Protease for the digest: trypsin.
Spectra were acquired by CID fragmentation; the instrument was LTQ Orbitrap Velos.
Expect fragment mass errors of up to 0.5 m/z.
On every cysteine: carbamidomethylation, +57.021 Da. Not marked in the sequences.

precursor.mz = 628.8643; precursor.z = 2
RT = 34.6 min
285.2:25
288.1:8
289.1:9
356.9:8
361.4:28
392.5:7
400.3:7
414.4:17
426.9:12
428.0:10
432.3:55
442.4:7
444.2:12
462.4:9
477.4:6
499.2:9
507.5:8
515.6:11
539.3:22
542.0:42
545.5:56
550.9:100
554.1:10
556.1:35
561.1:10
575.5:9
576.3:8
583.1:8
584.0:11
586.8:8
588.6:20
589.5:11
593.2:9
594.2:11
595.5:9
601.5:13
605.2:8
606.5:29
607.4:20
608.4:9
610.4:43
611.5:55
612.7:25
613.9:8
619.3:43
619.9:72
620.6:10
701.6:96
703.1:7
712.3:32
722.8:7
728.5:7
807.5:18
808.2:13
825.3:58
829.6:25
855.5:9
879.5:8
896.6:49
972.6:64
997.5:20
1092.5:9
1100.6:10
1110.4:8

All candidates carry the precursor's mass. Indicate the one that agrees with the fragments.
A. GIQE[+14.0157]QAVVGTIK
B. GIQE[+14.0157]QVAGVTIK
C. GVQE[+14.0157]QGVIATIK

The answer is C.

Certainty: 90%
Annotated peaks: 550.9 [y10^2+]; 701.6 [y7]; 619.9 [p-H2O^2+]; 972.6 [y9]; 825.3 [b8]; 545.5 [y5]; 432.3 [y4]; 896.6 [b9]; 556.1 [b5]; 712.3 [b7]; 361.4 [y3]; 285.2 [b3]; 829.6 [y8]; 539.3 [b5-NH3]; 997.5 [b10]; 807.5 [b8-H2O]; 414.4 [y4-H2O]; 1100.6 [y10]; 1092.5 [b11-H2O]; 879.5 [b9-NH3]; 400.3 [a4]